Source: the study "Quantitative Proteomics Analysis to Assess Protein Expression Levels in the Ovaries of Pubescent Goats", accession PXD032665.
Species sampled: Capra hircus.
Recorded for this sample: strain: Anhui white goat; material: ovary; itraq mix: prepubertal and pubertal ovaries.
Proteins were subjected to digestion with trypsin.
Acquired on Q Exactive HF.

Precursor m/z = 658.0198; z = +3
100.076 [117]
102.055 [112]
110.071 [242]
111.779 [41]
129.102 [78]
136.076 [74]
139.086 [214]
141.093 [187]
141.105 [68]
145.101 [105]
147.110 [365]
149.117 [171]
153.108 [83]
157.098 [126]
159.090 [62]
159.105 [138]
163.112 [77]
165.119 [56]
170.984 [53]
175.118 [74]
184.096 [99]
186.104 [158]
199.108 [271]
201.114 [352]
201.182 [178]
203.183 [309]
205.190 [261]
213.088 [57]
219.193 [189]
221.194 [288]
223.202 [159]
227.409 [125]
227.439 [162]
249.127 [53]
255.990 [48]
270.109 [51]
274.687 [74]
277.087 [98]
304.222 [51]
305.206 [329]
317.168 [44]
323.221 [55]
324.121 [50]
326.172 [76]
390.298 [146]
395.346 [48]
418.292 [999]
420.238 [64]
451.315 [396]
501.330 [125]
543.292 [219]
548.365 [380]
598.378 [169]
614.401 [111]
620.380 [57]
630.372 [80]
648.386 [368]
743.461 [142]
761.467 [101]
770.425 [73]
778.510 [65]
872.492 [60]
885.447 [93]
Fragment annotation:
  102.055 imm E
  274.687 y2++
  390.298 a1
  418.292 b1
  451.315 y1
  548.365 y2
  743.461 b4
  872.492 b5
Putative peptide: (itraq8)-LPIDEM(ox)EFEPK(itraq8) [fairly high]
Chemical formula: C75[13C]14H142N18[15N]2O27S
Calculated monoisotopic mass: 1971.0484 Da
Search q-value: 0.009
Neutral mass: 1971.038 Da
Stretches of unproven order: P2-D4, M6-E9